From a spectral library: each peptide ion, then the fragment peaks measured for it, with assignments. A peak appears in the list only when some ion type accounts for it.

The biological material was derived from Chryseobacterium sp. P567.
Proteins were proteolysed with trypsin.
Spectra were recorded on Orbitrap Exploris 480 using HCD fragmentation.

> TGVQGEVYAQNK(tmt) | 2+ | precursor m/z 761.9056
136.076 8 immonium Y
157.097 4 internal-GV
159.076 14 b2
186.087 7 internal-QG
187.071 5 internal-GE
228.134 14 internal-VQ
230.150 4 a3
230.170 25 intact tag
258.145 21 b3
285.155 4 internal-GVQ
286.140 5 internal-GEV
297.121 3 internal-QGE-H2O
315.130 19 internal-QGE
368.193 3 b4-H2O
369.177 13 b4-NH3
376.276 27 y1
386.203 10 b4
414.200 6 internal-VQGE
426.198 7 b5-NH3
473.288 3 y2-NH3
490.318 52 y2
554.257 6 b6-H2O
555.240 5 b6-NH3
572.266 6 b6
600.369 4 y3-H2O
601.350 14 y3-NH3
618.377 41 y3
624.331 6 y9-H2O^2+
671.335 4 b7
672.387 5 y4-NH3
689.414 82 y4
835.445 5 y5-NH3
852.476 100 y5
951.544 46 y6
1080.579 10 y7
1120.581 5 y8-NH3
1137.610 51 y8
1248.645 6 y9-NH3
1265.669 9 y9
Estimated probability: 0.99

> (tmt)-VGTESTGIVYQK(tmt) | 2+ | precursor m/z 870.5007
136.075 29 immonium Y
230.170 100 intact tag
301.243 17 a1
329.238 28 b1
376.276 50 y1
386.260 8 b2
487.309 7 b3
504.335 10 y2
616.351 14 b4
667.397 24 y3
766.466 14 y4
861.988 9 precursor-NH3^2+
946.544 7 a8
974.535 20 b8
1073.597 18 b9
1124.650 13 y8
1253.693 10 y9
1354.736 7 y10
1411.760 18 y11
Estimated probability: 0.99

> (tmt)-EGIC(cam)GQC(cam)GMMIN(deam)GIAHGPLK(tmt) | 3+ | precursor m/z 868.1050
110.071 43 immonium H
133.043 5 immonium C(cam)
181.108 7 internal-AH-CO
186.087 4 internal-GQ
195.088 8 internal-HG
209.103 9 internal-AH
218.059 3 internal-C(cam)G
230.170 18 intact tag
266.125 4 internal-AHG
286.140 4 internal-IN(deam)G
331.218 3 a1
346.119 4 internal-C(cam)GQ
349.100 3 internal-C(cam)GM
359.213 8 b1
376.276 24 y1
379.209 4 internal-GIAH
390.750 30 y5^2+
416.235 6 b2
426.269 9 y6^2+
489.360 4 y2
501.321 4 a3
511.321 15 y8^2+
529.318 18 b3
568.835 15 y9^2+
586.412 43 y3
625.375 4 y10^2+
643.434 100 y4
689.348 13 b4
746.370 7 b5
780.492 25 y5
846.430 4 a6
851.529 16 y6
862.433 5 precursor-NH3^3+
874.427 13 b6
1021.633 10 y8
1034.461 7 b7
1091.480 22 b8
1136.662 19 y9
1194.525 6 a9
1222.520 26 b9
1249.749 7 y10
1325.567 3 a10
1353.561 20 b10
1466.646 9 b11
1581.668 10 b12
1638.682 5 b13
1822.812 3 b15
Estimated probability: 0.99

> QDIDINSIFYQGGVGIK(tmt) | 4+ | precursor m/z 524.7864
120.081 45 immonium F
136.076 50 immonium Y
143.118 24 internal-GI-CO
171.113 4 internal-GI
173.128 2 internal-SI-CO
186.087 7 internal-QG
201.123 6 internal-SI
226.082 6 b2-H2O
227.066 3 b2-NH3
228.134 3 internal-IN
229.118 6 internal-DI
230.170 12 intact tag
243.109 5 internal-QGG
244.092 9 b2
261.160 2 internal-IF
283.144 15 internal-FY-CO
292.129 9 internal-YQ
297.155 6 internal-INS-H2O
311.139 5 internal-FY
315.165 3 internal-INS
339.166 2 b3-H2O
340.149 3 b3-NH3
344.145 2 internal-DID
349.151 2 internal-YQG
357.177 5 b3
376.276 100 y1
439.197 2 internal-FYQ
454.193 10 b4-H2O
455.173 7 b4-NH3
472.203 15 b4
489.359 20 y2
546.381 67 y3
557.294 3 a5
567.276 3 b5-H2O
568.264 3 b5-NH3
585.286 7 b5
645.449 7 y4
681.323 2 b6-H2O
699.328 3 b6
702.471 6 y5
759.491 19 y6
768.351 7 b7-H2O
786.363 5 b7
870.523 3 y7-NH3
881.434 3 b8-H2O
887.550 3 y7
1028.504 2 b9-H2O
Estimated probability: 0.99